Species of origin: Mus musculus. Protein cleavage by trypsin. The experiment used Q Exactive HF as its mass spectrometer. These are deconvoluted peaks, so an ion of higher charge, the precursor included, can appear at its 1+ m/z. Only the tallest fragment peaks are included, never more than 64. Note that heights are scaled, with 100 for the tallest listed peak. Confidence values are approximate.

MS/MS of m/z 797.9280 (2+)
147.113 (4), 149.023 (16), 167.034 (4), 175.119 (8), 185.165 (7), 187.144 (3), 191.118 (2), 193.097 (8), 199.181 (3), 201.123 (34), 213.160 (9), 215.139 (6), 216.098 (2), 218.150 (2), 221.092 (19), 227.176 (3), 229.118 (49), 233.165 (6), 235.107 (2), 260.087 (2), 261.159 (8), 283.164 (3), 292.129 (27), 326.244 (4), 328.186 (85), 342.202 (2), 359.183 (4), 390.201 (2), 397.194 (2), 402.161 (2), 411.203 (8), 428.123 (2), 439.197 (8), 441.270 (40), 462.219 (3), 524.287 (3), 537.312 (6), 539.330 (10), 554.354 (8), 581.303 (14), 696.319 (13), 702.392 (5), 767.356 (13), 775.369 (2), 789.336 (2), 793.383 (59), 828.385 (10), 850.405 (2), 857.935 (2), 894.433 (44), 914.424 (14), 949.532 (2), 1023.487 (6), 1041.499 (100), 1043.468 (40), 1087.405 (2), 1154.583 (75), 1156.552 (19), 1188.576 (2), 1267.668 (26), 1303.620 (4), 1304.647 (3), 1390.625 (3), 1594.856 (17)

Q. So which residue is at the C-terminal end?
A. The residue is arginine (R).

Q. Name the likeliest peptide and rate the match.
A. DIVILFTPDFTASR
Match confidence: confident

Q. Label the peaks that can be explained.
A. 175.119 is y1, 185.165 is int. IV-CO, 199.181 is int. IL-CO, 201.123 is a2, 213.160 is int. IV, 227.176 is int. IL, 229.118 is b2, 233.165 is int. LF-CO, 261.159 is int. LF, 326.244 is int. IVI, 328.186 is b3, 397.194 is y7^2, 441.270 is b4, 554.354 is b5, 581.303 is y5, 775.369 is y7-H2O, 793.383 is y7, 894.433 is y8, 1023.487 is y9-H2O, 1041.499 is y9, 1154.583 is y10, 1267.668 is y11, 1594.856 is p

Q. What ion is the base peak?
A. Peak at m/z 1041.499, assigned y9: the last 9 residues (FTPDFTASR), charge 1+.

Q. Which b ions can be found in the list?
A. b2, b3, b4 and b5.

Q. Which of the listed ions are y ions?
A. y1, y5, y7, y8, y9, y10 and y11.

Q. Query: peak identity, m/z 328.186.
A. The ion at m/z 328.186 is b3, corresponding to the first 3 residues (DIV), charge 1+.